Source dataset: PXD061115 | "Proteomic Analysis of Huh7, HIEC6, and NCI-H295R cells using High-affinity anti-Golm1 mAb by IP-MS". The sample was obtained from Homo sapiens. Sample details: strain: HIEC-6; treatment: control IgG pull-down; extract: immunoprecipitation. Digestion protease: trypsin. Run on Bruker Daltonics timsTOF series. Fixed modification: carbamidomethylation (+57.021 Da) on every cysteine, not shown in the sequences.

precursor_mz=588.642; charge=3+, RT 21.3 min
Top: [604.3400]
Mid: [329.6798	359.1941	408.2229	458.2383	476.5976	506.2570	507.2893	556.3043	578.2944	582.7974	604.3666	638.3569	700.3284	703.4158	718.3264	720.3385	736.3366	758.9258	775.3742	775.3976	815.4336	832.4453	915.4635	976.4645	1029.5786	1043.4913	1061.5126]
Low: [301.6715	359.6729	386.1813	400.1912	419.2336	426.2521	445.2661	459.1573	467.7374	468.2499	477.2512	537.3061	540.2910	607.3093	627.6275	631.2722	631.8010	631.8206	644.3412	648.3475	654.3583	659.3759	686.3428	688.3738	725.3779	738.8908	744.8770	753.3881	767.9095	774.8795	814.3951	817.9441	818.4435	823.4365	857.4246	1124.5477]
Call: ETFEKTPVEVPVGGFK
Assignment confidence: fairly high, 90%
Other candidates: none
Share of listed intensity explained: 53%; Backbone bonds with an ion: 7 of 15; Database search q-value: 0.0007; From protein: Plectin (PLEC, Q15149); Species: Homo sapiens; Observed mass: 1762.904 Da
Assignments:
- 359.6729: b6-H2O 2+
- 408.2229: y4
- 458.2383: internal-PVGGF
- 506.2570: internal-TFEK
- 507.2893: y5
- 556.3043: y11-H2O 2+
- 604.3400: y6
- 703.4158: y7
- 718.3264: b6-H2O
- 736.3366: b6
- 815.4336: y8-NH3
- 817.9441: y15 2+
- 818.4435: y15 2+ iso1
- 832.4453: y8
- 915.4635: b8-NH3
- 1043.4913: b9-H2O
- 1061.5126: b9